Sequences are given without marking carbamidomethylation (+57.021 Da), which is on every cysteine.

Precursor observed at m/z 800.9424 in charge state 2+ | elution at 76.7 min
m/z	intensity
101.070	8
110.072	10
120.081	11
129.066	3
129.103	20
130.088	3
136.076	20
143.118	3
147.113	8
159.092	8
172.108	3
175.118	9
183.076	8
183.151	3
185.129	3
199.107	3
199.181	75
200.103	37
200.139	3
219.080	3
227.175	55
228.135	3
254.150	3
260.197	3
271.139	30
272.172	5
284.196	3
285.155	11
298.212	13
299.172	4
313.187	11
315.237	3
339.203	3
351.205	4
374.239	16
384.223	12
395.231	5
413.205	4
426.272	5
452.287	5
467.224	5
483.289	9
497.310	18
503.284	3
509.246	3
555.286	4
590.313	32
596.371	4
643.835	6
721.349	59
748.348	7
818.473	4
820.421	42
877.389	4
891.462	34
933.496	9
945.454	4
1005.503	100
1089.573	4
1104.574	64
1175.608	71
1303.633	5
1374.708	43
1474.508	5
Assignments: 1005.503 y(9); 199.181 a(2); 1175.608 y(11); 1104.574 y(10); 721.349 y(6); 227.175 b(2); 1374.708 y(13); 820.421 y(7); 200.103 internal AQ; 891.462 y(8); 590.313 y(5); 271.139 internal AQA; 129.103 y(1)-H2O; 497.310 b(5); 374.239 y(3); 298.212 b(3); 384.223 internal IAQA; 285.155 internal AVN; 313.187 internal IAQ; 101.070 immonium Q; 147.113 y(1); 426.272 b(4); 299.172 internal QAV; 596.371 b(6); 503.284 y(4); 228.135 internal NL; 130.088 y(1)-NH3; 185.129 internal IA; 172.108 internal AQ-CO; 260.197 y(2); 200.139 internal NL-CO; 219.080 internal MS
Suggested sequence: LIAQAVNAVMSENLK
P(correct): 99%
Not ruled out: -
Modifications: none
Formula: C69H121N19O22S
Theoretical neutral mass: 1599.8654 Da
Matched intensity: 81%
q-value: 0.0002
Species: Drosophila melanogaster

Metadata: Organism of origin: Drosophila melanogaster. The digesting enzyme was trypsin. Instrument used: Q Exactive.